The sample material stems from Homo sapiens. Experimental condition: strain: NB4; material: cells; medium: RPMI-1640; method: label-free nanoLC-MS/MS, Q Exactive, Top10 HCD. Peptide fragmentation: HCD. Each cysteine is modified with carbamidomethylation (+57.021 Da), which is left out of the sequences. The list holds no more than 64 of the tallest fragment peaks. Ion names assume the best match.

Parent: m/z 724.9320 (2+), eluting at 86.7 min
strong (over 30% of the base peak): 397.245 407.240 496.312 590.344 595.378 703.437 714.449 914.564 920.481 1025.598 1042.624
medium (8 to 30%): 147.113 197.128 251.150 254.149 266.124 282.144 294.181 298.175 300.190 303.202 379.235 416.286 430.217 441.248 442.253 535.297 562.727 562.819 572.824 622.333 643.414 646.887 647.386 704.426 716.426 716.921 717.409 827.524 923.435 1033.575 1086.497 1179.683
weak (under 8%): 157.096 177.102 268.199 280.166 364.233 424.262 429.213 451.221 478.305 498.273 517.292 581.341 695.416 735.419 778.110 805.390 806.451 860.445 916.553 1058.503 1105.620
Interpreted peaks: 147.113 -> y_1, 303.202 -> y_3, 416.286 -> y_4, 643.414 -> y_7, 714.449 -> y_8, 914.564 -> y_10, 1042.624 -> y_11, 1179.683 -> y_12, 590.344 -> y_12^2, 646.887 -> y_13^2, 157.096 -> b_1, 407.240 -> b_3, 535.297 -> b_4, 622.333 -> b_5, 735.419 -> b_6, 806.451 -> b_7, 1033.575 -> b_10, 517.292 -> b_10^2, 1025.598 -> y_11-NH3, 581.341 -> y_12-H2O^2, 717.409 -> b_6-H2O, 251.150 -> int(IH), 266.124 -> int(HQ), 647.386 -> y_13^2 13C
Sequence: [+43.0058]-LIHQSLAGGIIGVK, probability 99%
Mods: carbamylation on the N-terminus
Molecular formula: C65H113N19O18
Calculated mass: 1447.8511 Da
Intensity explained: 49%
Organism: Homo sapiens
Measured neutral mass: 1447.849 Da
Stretches of unproven order: G8-I10, G12-V13